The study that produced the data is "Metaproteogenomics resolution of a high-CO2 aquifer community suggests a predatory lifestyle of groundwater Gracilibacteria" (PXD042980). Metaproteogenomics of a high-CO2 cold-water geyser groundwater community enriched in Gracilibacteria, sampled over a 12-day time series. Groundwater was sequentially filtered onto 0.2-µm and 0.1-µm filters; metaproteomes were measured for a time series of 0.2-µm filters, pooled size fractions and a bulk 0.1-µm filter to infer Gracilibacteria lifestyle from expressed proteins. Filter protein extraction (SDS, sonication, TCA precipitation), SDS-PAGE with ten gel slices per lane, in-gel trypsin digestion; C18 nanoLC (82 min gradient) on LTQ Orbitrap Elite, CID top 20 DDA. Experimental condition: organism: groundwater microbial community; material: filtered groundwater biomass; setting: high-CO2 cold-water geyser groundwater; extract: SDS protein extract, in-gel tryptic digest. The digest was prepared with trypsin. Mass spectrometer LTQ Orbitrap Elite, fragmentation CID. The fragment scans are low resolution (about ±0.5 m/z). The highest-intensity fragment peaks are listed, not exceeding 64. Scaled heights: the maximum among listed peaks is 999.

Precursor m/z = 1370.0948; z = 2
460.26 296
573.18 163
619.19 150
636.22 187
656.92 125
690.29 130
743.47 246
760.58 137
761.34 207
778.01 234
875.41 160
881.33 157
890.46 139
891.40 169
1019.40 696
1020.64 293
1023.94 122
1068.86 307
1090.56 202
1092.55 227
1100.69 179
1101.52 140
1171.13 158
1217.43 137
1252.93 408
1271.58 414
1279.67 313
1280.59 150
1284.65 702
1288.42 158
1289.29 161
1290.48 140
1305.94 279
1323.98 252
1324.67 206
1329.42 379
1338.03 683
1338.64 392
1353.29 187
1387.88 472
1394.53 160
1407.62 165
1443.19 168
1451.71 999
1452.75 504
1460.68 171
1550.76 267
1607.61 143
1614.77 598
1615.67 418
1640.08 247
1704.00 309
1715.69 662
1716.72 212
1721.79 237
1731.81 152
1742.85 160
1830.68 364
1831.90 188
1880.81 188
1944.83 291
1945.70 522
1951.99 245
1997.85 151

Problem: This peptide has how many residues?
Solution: The peptide is 25 residues long.

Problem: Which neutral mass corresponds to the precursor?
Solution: The calculation (m/z − 1.00728) × 2 returns 2738.175 Da.

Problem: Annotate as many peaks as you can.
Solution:
y4+ 460.26
y5+ 573.18
y7+ 743.47
y8+ 890.46
y9+ 1019.40
y11+ 1279.67
y12+ 1394.53
y13+ 1451.71
y14+ 1614.77
y15+ 1715.69
y16+ 1830.68
y17+ 1944.83
y23++ 1284.65
b12+ 1288.42
b14+ 1460.68
b15+ 1607.61
y18-H2O+ 1997.85
b6-NH3+ 636.22
b9-H2O+ 891.40
a9+ 881.33
y11+ 13C 1280.59
b12+ 13C 1289.29
y13+ 13C 1452.75
y14+ 13C 1615.67
y15+ 13C 1716.72

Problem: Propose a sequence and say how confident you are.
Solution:
  GNYGFNAANDTYGDM[Oxidation]IEM[Oxidation]GILDPTK: 0.99

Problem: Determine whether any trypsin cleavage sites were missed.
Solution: No site was missed.